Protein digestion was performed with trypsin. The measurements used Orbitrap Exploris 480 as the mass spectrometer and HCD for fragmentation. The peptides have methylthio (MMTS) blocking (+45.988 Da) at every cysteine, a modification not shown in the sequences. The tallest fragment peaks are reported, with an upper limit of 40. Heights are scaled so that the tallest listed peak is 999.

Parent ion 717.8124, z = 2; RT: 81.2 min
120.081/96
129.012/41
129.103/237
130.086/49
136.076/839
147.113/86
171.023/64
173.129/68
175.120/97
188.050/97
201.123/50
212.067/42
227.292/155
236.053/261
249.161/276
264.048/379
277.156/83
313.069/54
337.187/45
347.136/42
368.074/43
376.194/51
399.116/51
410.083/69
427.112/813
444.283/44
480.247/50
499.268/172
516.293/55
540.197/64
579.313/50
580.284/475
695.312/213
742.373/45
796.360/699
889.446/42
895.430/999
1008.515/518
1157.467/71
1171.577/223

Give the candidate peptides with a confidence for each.
NCYIVTDGFSGGR, probability 99%

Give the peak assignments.
895.430  y9+
136.076  Imm-Y
427.112  b3+
796.360  y8+
1008.515  y10+
580.284  y6+
264.048  b2+
249.161  int. YI-CO
236.053  a2+
1171.577  y11+
695.312  y7+
175.120  y1+
120.081  Imm-F
277.156  int. YI
410.083  b3-NH3+
173.129  int. VT-CO
540.197  b4+
313.069  int. CY
399.116  a3+
376.194  y4+
201.123  int. VT

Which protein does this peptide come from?
Calcium sensing receptor, chloroplastic (CAS, Q9FN48), residues 329 to 341; the same sequence is also encoded elsewhere (other genes: 2).

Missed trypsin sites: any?
Missed sites: 0.

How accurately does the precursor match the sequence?
The error is +2.4 ppm relative to the theoretical m/z of 717.8107.

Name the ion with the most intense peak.
m/z 895.430 is assigned as y9+, that is, the last 9 residues (VTDGFSGGR), charge 1+.